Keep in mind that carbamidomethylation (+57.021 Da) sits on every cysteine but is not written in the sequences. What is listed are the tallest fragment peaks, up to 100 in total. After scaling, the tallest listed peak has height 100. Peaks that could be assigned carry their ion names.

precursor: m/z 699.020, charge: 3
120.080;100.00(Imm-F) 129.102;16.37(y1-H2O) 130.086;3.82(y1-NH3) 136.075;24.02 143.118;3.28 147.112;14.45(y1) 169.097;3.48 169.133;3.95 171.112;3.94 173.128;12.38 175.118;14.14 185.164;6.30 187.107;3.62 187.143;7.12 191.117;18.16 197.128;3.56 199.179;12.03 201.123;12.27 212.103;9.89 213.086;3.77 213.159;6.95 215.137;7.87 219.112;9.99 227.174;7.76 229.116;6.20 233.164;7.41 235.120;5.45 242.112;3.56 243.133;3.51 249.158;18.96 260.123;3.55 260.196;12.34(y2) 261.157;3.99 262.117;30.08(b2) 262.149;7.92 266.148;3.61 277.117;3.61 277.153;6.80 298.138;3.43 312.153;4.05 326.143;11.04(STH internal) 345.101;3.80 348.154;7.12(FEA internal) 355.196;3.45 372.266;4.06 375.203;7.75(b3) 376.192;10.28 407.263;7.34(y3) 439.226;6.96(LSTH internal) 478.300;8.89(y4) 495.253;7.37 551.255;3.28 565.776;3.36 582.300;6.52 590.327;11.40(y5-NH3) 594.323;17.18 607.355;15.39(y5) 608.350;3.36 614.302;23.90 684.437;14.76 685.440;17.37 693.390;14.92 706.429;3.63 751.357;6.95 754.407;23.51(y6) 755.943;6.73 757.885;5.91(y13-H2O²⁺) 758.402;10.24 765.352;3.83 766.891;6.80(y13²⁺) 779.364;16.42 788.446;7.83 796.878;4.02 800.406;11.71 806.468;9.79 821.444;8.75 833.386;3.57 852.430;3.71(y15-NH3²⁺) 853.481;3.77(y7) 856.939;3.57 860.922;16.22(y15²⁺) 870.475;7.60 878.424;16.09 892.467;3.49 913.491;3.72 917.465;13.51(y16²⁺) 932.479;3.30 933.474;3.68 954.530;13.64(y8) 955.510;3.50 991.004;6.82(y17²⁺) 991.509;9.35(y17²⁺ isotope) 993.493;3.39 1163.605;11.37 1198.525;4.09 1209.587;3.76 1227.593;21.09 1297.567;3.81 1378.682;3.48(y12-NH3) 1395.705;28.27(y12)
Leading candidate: [Carbamyl]-AFLSTHPNTETVFEAFLK (near certain)
Theoretical neutral mass: 2094.0422 Da
Share of listed intensity explained: 40%
Bond coverage: 13 of 17
Protein: EKC/KEOPS complex subunit TP53RK (TP53RK, Q96S44)
Location: 206-223
Species: Homo sapiens
Residues the ladder does not order: S4-T5, P7-E10

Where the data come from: Derived from Homo sapiens. The sample: run type: fraction series; strain: HEK293; material: cells; dose: 1 mg peptide; fraction: 02. Digest: trypsin. Fragmentation was done with HCD.